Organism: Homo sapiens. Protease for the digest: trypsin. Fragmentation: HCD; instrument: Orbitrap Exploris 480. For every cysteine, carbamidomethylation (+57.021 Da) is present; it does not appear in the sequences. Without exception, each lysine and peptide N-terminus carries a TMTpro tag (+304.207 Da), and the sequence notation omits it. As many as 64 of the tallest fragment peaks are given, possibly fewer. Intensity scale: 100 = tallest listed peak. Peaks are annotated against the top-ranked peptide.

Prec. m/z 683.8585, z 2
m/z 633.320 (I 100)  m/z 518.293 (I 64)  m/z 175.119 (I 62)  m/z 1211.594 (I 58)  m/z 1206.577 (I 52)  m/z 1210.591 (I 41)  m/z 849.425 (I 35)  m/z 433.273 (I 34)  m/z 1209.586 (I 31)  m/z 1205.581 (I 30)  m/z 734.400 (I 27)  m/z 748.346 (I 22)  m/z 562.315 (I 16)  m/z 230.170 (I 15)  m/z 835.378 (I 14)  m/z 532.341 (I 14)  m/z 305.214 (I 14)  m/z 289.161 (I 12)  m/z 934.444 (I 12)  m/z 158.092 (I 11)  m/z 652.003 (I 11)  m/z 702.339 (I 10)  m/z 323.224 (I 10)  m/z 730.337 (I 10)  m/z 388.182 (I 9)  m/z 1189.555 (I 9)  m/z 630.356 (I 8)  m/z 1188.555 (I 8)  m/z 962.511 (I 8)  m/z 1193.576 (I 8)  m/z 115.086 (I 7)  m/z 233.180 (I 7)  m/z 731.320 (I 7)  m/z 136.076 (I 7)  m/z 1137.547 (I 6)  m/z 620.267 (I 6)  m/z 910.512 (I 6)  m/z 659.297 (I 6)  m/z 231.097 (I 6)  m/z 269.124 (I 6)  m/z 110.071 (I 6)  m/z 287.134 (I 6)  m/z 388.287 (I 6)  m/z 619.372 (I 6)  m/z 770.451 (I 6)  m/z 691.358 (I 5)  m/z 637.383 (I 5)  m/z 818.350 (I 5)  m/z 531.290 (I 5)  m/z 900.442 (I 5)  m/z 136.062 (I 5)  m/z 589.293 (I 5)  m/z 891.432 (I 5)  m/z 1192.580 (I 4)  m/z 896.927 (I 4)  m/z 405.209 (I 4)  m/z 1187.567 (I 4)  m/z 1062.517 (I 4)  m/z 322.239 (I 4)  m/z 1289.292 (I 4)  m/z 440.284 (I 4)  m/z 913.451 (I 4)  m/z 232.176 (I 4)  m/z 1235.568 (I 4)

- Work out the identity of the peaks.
  175.119 → y(1) +R
405.209 → y(3) +TE
518.293 → y(4) +L
633.320 → y(5) +D
748.346 → y(6) +D
835.378 → y(7) +S
934.444 → y(8) +V
433.273 → b(1) +Q
532.341 → b(2) +V
619.372 → b(3) +S
734.400 → b(4) +D
849.425 → b(5) +D
962.511 → b(6) +L
158.092 → y(1)-17
287.134 → y(2)-17
388.182 → y(3)-17
730.337 → y(6)-18
731.320 → y(6)-17
818.350 → y(7)-17
231.097 → internal TE
305.214 → cleaved tag

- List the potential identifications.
  #1 QVSDDLTER: 99%

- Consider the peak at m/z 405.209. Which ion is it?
  m/z 405.209 is assigned as y(3), that is, the last 3 residues (TER), charge 1+.

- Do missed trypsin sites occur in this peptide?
  Zero missed sites.